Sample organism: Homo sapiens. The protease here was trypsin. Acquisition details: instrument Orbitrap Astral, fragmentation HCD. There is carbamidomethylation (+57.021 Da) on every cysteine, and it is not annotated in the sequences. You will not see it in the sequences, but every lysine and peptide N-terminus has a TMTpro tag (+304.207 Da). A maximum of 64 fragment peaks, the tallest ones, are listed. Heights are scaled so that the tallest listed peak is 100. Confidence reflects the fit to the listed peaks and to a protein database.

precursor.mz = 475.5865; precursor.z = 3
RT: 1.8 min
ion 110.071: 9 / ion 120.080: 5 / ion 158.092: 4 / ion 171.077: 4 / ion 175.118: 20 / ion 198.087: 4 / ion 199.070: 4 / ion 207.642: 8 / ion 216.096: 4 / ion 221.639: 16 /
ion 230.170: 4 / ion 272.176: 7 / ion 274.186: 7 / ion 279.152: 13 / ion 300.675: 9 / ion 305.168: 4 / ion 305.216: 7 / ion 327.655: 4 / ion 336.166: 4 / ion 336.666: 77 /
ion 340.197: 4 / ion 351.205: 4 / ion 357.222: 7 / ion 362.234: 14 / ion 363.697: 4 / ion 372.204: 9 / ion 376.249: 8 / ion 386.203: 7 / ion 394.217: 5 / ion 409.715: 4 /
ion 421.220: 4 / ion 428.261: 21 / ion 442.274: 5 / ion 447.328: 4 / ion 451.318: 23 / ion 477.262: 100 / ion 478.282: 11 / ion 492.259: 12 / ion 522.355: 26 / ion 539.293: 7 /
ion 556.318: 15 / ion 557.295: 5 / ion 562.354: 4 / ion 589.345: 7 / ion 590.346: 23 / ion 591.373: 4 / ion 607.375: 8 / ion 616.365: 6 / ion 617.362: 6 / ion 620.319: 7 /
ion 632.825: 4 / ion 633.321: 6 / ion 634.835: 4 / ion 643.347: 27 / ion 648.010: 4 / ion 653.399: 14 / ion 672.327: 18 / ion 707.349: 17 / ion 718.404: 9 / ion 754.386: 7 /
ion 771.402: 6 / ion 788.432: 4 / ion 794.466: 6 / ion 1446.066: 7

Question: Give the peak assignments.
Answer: 175.118 is y1 +R, 274.186 is y2 +V, 421.220 is y3 +M(ox), 492.259 is y4 +A, 620.319 is y5 +Q, 707.349 is y6 +S, 362.234 is b1 +G, 477.262 is b2 +D, 590.346 is b3 +L, 718.404 is b4 +Q, 158.092 is y1-NH3, 357.222 is y3-CH4SO, 428.261 is y4-CH4SO, 556.318 is y5-CH4SO, 643.347 is y6-CH4SO, 562.354 is a3, 305.216 is tag ion

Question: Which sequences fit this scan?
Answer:
1) GDLQSQAM(ox)VR (very high, 99%)

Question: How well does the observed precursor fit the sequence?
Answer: The mass error is -2.6 ppm, as the calculated m/z is 475.5877.

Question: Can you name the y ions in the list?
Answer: y1, y2, y3, y4, y5 and y6.

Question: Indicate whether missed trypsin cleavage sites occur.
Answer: Missed sites: 0.

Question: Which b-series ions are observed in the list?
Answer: b1, b2, b3 and b4.